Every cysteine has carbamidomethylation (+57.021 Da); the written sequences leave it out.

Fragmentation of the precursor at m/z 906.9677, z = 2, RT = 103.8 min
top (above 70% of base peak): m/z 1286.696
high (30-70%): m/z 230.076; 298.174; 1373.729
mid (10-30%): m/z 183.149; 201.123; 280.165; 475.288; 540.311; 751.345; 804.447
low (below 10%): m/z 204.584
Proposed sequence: DNPLSPSAVQSLESLQK (90%)
Formula: C77H129N21O29
Theoretical neutral mass: 1811.9265 Da
Mass error: -3.1 ppm
Intensity explained: 83%
Species: Chlamydomonas reinhardtii
Assignments: y4 (475.288), y7 (804.447), y12 (1286.696), y13 (1373.729), b2 (230.076), int LS (201.123), int PLS-H2O (280.165), int PLS (298.174)

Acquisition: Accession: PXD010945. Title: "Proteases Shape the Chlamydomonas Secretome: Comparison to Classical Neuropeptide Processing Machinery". Biological source: Chlamydomonas reinhardtii. Soluble secretome of mating Chlamydomonas reinhardtii gametes (plus and minus mixed) was analysed to find proteases and cleaved extracellular matrix proteins such as pherophorins. Proteins were fractionated by SDS-PAGE gel slices and identified by LC-MS/MS. Runs are replicate secretome preparations without a comparison between conditions. Sample conditions: material: soluble secretome of mating gametes; extract: SDS-PAGE gel slice, tryptic digest. Protein digestion was performed with trypsin. Spectra from Orbitrap Fusion.